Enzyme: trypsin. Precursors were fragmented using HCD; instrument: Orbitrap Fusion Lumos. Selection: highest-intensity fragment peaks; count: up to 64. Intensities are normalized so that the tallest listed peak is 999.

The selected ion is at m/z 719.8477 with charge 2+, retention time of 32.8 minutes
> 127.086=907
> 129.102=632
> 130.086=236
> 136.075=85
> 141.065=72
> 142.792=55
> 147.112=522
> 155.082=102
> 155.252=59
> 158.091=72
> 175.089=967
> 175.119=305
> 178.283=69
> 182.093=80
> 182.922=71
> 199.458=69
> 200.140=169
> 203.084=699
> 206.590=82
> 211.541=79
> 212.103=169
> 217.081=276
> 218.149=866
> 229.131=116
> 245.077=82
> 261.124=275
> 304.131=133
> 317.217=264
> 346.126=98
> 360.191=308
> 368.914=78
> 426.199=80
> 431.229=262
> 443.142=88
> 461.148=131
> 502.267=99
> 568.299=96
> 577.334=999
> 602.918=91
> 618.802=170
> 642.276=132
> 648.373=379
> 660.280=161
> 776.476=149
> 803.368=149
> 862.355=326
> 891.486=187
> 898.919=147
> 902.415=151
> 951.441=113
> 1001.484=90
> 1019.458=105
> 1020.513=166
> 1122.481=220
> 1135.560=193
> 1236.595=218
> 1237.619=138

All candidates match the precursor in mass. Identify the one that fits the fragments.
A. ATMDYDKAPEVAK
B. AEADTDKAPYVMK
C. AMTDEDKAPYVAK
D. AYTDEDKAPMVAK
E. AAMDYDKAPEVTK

Choice C, AMTDEDKAPYVAK. Matched b and y ions by option: 6 for A, 1 for B, 14 for C, 4 for D and 1 for E.

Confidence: high, 99%
Fragment matches:
129.102	y(1)-H2O
130.086	y(1)-NH3
136.075	Imm-Y
147.112	y(1)
175.089	a(2)
200.140	y(2)-H2O
203.084	b(2)
217.081	int(TD)
218.149	y(2)
245.077	int(DE)
261.124	int(PY)
304.131	b(3)
317.217	y(3)
346.126	int(TDE)
360.191	int(PYV)
431.229	int(APYV)
461.148	int(TDED)
502.267	y(9)-NH3^2
577.334	y(5)
618.802	y(11)^2
648.373	y(6)
776.476	y(7)
862.355	b(8)
891.486	y(8)
1122.481	b(10)
1135.560	y(10)
1236.595	y(11)